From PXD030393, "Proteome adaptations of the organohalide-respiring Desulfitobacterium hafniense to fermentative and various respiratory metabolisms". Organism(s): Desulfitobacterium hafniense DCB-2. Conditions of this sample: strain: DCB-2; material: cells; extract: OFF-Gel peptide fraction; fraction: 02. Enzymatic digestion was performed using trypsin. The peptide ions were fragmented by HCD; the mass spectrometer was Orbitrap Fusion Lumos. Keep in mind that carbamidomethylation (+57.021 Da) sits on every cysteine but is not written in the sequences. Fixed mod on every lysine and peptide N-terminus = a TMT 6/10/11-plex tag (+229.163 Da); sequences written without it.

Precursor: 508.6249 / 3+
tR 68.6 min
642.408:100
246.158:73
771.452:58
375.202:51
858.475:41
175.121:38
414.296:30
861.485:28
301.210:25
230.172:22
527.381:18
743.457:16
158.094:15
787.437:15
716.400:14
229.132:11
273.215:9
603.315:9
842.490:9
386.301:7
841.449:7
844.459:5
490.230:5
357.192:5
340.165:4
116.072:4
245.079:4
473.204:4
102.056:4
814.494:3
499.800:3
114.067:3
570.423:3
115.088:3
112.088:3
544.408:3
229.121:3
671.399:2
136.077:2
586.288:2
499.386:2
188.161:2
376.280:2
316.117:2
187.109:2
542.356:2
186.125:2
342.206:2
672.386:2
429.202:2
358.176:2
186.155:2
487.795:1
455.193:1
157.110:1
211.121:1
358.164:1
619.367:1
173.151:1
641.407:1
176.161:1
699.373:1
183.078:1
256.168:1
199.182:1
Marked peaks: 414.296: b2; 301.210: b1; 230.172: tag ion; 273.215: a1; 386.301: a2; 102.056: immonium E; 671.399: b4; 136.077: immonium Y; 376.280: y1; 542.356: b3; 619.367: y3
Rank 1: AIQEAYNEK
Confidence in the match: 0.90
Could also be: none
Modifications: only the fixed ones
Elemental formula: C62[13C]8H112N14[15N]2O21
Precursor mass error: +8.6 ppm
Share of listed intensity explained: 15%
Bonds covered: 6 of 8
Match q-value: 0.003
Species: Desulfitobacterium hafniense
Measured neutral mass: 1522.853 Da
Residues whose order the peaks leave open: A5-Y6, N7-E8